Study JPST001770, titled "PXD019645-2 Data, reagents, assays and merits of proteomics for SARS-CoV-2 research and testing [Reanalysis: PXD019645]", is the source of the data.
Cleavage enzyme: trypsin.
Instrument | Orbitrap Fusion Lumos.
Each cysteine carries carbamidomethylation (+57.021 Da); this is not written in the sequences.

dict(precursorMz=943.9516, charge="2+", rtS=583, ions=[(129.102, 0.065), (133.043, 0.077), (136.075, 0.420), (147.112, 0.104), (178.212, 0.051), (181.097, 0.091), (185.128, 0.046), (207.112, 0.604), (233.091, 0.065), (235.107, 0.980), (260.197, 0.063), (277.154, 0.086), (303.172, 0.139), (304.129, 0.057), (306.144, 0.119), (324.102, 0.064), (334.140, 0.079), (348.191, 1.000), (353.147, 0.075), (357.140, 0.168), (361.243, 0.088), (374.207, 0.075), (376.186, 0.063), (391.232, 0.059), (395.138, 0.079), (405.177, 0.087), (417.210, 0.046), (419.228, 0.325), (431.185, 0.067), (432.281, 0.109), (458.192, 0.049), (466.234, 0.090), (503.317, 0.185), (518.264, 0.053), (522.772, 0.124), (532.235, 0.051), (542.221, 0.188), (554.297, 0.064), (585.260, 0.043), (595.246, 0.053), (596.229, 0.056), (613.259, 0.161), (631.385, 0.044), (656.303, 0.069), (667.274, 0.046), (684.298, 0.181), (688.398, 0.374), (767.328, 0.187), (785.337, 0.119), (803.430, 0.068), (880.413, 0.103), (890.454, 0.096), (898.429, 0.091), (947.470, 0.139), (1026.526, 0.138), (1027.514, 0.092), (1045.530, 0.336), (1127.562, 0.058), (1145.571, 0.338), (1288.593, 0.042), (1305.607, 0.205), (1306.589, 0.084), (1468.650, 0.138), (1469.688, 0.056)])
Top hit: AYLAYCTPGSDGQAATLK
Probability correct: 99%
Molecular formula: C82H127N21O28S
Calculated mass: 1885.8880 Da
Mass error: +0.3 ppm
Precursor neutral mass: 1885.889 Da
Residues whose order the peaks leave open: A1-Y2, G12-Q13
Peak identities: 147.11 = y1 | 260.20 = y2 | 361.24 = y3 | 432.28 = y4 | 503.32 = y5 | 688.40 = y7 | 803.43 = y8 | 890.45 = y9 | 947.47 = y10 | 522.77 = y11²⁺ | 1145.57 = y12 | 1305.61 = y13 | 235.11 = b2 | 348.19 = b3 | 419.23 = b4 | 129.10 = y1-H2O | 1026.53 = y11-H2O | 1027.51 = y11-NH3 | 1127.56 = y12-H2O | 1288.59 = y13-NH3 | 207.11 = a2 | 391.23 = a4 | 185.13 = int LA | 277.15 = int YL | 324.10 = int YC | 357.14 = int PGSD | 395.14 = int AYC | 542.22 = int PGSDGQ | 133.04 = imm C(cam) | 136.08 = imm Y